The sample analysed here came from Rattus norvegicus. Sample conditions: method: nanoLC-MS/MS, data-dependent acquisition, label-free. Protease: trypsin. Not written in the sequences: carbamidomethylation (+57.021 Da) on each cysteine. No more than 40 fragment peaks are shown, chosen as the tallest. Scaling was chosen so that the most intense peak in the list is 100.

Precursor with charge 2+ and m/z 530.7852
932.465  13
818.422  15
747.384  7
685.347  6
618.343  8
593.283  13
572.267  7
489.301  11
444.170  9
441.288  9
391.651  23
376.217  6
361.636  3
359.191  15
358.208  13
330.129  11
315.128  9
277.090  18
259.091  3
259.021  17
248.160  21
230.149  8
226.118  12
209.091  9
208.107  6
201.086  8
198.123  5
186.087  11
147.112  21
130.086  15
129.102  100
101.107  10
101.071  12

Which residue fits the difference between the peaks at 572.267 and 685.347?
Subtraction gives 113.080, which matches the residue mass of leucine or isoleucine (L/I) (113.084).

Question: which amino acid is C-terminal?
Lysine, i.e. K.

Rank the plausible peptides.
KNAEELQTK
Reliability: firm

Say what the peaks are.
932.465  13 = y8
818.422  15 = y7
747.384  7 = y6
685.347  6 = b6
618.343  8 = y5
593.283  13 = unassigned
572.267  7 = b5
489.301  11 = y4
444.170  9 = int(NAEE)
441.288  9 = unassigned
391.651  23 = unassigned
376.217  6 = y3
361.636  3 = unassigned
359.191  15 = y3-NH3
358.208  13 = y3-H2O
330.129  11 = int(AEE)
315.128  9 = int(NAE)
277.090  18 = unassigned
259.091  3 = int(EE)
259.021  17 = unassigned
248.160  21 = y2
230.149  8 = y2-H2O
226.118  12 = b2-NH3
209.091  9 = unassigned
208.107  6 = unassigned
201.086  8 = int(AE)
198.123  5 = unassigned
186.087  11 = int(NA)
147.112  21 = y1
130.086  15 = y1-NH3
129.102  100 = y1-H2O
101.107  10 = a1
101.071  12 = Q immonium

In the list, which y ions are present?
y1, y2, y3, y4, y5, y6, y7 and y8.

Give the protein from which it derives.
Apolipoprotein A-IV (Apoa4, P02651), residues 247 to 255.

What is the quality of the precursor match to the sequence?
m/z (calc) = 530.7853; error = -0.2 ppm.

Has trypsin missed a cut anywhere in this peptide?
The count is 1, after K1.